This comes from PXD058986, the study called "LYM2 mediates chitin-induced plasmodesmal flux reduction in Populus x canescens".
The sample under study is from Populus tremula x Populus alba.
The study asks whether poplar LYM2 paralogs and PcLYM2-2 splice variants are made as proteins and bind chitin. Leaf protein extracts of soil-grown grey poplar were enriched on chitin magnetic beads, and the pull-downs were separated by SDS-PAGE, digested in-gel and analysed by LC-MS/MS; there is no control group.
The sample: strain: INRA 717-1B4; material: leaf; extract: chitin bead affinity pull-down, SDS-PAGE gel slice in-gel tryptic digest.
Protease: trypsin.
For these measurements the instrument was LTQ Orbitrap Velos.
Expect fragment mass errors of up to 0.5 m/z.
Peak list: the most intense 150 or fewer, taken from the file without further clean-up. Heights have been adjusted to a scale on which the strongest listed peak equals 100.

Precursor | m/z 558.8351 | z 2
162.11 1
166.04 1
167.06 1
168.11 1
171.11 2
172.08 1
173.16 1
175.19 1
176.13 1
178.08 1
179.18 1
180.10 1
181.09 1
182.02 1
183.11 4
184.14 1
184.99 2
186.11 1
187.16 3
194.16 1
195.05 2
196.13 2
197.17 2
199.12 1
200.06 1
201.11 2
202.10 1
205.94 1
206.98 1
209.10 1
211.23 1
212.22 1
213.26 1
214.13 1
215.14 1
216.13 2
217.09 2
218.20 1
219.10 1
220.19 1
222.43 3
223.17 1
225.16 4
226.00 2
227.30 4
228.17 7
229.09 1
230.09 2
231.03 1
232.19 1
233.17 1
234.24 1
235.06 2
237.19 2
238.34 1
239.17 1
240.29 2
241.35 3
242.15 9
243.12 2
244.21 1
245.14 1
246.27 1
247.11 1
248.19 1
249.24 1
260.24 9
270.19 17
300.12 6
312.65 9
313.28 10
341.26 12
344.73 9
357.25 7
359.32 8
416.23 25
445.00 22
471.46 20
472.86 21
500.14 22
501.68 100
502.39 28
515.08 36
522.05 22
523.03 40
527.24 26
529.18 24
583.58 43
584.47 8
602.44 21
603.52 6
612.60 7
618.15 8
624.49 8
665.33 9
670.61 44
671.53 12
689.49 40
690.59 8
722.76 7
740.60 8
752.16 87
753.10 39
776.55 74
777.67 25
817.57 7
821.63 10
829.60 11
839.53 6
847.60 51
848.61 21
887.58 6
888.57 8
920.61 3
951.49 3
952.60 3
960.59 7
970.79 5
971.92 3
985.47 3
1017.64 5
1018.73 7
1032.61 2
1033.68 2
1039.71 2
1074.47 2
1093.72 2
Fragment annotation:
260.24  y2
359.32  y3
416.23  y4
689.49  y7
776.55  y8
847.60  y9
960.59  y10
1017.64  y11
270.19  b3
341.26  b4
970.79  b11
839.53  b10-H2O
313.28  a4
242.15  a3 or y2-H2O
515.08  b6 or y5
602.44  y6 or b7
829.60  y9-H2O or a10
690.59  y7+i
777.67  y8+i
848.61  y9+i
971.92  b11+i
Rank 1: VGLASSSVGVLK, high, 99%
Elemental formula: C49H89N13O16
Monoisotopic mass: 1115.6550 Da
Mass error: +0.6 ppm
Share of listed intensity explained: 34%
Bonds covered: 9 of 11
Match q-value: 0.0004
Order not fixed by the main ion series: S6-V8